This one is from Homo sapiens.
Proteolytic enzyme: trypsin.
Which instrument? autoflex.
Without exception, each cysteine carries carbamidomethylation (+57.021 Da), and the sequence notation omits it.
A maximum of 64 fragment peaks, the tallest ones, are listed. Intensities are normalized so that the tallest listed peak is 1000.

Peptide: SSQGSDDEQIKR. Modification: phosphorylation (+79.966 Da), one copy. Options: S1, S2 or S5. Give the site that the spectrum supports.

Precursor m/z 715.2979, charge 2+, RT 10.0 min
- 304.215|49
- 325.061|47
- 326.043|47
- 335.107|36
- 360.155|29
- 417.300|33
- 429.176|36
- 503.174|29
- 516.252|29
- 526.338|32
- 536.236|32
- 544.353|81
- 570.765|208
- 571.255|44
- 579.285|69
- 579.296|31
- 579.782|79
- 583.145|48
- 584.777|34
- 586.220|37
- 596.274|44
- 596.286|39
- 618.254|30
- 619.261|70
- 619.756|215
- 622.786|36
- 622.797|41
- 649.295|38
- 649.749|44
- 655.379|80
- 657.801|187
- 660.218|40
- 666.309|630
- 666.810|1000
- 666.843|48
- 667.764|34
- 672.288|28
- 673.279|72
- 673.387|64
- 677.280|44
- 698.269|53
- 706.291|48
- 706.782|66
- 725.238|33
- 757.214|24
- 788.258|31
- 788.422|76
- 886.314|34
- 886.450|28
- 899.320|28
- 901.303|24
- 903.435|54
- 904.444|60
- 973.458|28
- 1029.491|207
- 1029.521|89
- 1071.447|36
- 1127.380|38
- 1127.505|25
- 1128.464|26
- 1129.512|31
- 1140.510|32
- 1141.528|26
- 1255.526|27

The modification is located at S5, i.e. SSQGS(ph)DDEQIKR. Ion(s) b4+ at 360.155 and y10+ at 1255.526: match for S5, no match for S2. It is S5, and not S1, that fits b4+ at 360.155 and y10+ at 1255.526.

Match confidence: 99%
Labelled peaks: 360.155 [b4+]; 429.176 [b5-H3PO4+]; 544.353 [y4+]; 579.285 [y10-H3PO4++]; 579.782 [y10-H3PO4++ iso1]; 619.261 [y10-H2O++]; 619.756 [y10-NH3++]; 622.797 [y11-H3PO4++]; 655.379 [y5-H2O+]; 666.309 [precursor-H3PO4++]; 666.810 [precursor-H3PO4++ iso1]; 673.387 [y5+]; 706.291 [precursor-H2O++]; 706.782 [precursor-NH3++]; 757.214 [b7+]; 788.258 [b8-H3PO4+]; 788.422 [y6+]; 903.435 [y7+]; 904.444 [y7+ iso1]; 1029.491 [y9-H3PO4+]; 1127.380 [b10+]; 1255.526 [y10+]